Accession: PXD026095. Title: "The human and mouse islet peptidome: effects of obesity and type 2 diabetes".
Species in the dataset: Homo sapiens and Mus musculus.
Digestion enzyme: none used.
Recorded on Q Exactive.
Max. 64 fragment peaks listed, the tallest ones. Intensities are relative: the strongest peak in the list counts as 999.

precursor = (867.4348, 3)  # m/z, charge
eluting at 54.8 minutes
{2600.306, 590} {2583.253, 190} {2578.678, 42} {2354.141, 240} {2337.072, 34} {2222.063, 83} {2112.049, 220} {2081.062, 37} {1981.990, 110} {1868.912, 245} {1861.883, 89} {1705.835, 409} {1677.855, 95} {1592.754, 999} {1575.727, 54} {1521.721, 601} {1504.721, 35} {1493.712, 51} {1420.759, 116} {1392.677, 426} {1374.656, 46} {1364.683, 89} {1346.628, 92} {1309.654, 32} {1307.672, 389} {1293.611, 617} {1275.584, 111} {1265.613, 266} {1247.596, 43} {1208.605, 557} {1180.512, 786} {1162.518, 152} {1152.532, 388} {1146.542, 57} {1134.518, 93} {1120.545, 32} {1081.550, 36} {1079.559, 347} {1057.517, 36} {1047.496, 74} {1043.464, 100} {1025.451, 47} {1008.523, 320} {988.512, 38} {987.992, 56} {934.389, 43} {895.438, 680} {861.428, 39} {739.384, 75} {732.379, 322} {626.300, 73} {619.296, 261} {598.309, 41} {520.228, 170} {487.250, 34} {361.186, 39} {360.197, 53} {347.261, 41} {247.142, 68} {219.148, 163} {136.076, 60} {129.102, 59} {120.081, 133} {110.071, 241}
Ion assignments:
| m/z | ion |
|---|---|
| 360.20 | y3 +GER-(-0.98) |
| 520.23 | y4 +C(+57.02) |
| 619.30 | y5 +V |
| 732.38 | y6 +L |
| 895.44 | y7 +Y |
| 1008.52 | y8 +L |
| 1079.56 | y9 +A |
| 1208.61 | y10 +E |
| 1307.67 | y11 +V |
| 1420.76 | y12 +L |
| 1861.88 | y16 |
| 987.99 | y17++ +L |
| 2112.05 | y18 +H |
| 1120.55 | y19++ +Q |
| 2354.14 | y20 +N |
| 247.14 | b2 +FV |
| 361.19 | b3 +N |
| 626.30 | b5 +QH |
| 739.38 | b6 +L |
| 1043.46 | b9 +C(+57.02)GS |
| 1180.51 | b10 +H |
| 1293.61 | b11 +L |
| 1392.68 | b12 +V |
| 1521.72 | b13 +E |
| 1592.75 | b14 +A |
| 1705.84 | b15 +L |
| 1868.91 | b16 +Y |
| 1981.99 | b17 +L |
| 2081.06 | b18 +V |
| 2222.06 | y19-H2O |
| 1025.45 | b9-H2O |
| 1162.52 | b10-H2O |
| 1275.58 | b11-H2O |
| 1374.66 | b12-H2O |
| 1575.73 | b14-NH3 |
| 219.15 | a2 |
| 598.31 | a5 |
| 1152.53 | a10 |
| 1265.61 | a11 |
| 1364.68 | a12 |
| 1677.86 | a15 |
| 861.43 | precursor-H2O+++ |
| 110.07 | immonium H |
| 120.08 | immonium F |
| 136.08 | immonium Y |
Proposed peptides:
1) FVNQHLC(+57.02)GSHLVEALYLVC(+57.02)GER-(-0.98)	99%
Modified residues: carbamidomethylation on C7, carbamidomethylation on C19 and amidation on the C-terminus; Molecular formula: C114H178N34O32S2; Backbone bonds with an ion: 16 of 21; Neutral mass: 2599.283 Da; Order not fixed by the main ion series: F1-V2, C7-S9, G20-R22